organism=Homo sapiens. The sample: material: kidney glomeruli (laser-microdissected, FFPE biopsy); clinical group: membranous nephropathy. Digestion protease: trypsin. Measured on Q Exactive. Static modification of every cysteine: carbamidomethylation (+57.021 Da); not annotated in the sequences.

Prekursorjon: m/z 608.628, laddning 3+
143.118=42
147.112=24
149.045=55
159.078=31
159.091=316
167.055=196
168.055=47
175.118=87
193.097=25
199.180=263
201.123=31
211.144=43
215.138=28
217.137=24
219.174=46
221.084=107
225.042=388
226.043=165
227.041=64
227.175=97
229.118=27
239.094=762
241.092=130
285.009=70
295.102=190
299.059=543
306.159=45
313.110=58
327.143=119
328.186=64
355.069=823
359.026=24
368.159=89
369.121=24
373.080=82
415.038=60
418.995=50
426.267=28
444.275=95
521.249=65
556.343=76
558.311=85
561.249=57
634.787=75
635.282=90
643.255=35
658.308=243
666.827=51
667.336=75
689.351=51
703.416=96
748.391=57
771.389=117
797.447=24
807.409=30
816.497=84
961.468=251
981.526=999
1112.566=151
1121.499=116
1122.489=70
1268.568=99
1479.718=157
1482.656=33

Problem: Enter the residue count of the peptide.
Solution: The peptide is 15 residues long.

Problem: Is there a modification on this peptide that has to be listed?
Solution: Modifications to report: none.

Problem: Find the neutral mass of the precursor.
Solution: 1822.862 Da, calculated as (m/z − 1.00728) × 3.

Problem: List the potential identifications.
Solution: {"ASWFGYMPLIHSQMR": "99%"}

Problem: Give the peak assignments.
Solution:
m/z 159.078: b(2)
m/z 159.091: imm W
m/z 175.118: y(1)
m/z 306.159: y(2)
m/z 327.143: b(3)-18
m/z 368.159: internal FGY
m/z 521.249: y(4)
m/z 658.308: y(5)
m/z 666.827: y(11)^2
m/z 771.389: y(6)
m/z 981.526: y(8)
m/z 1112.566: y(9)
m/z 1479.718: y(12)

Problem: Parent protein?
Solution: Exostosin-1 (EXT1, Q16394), residues 709 to 723.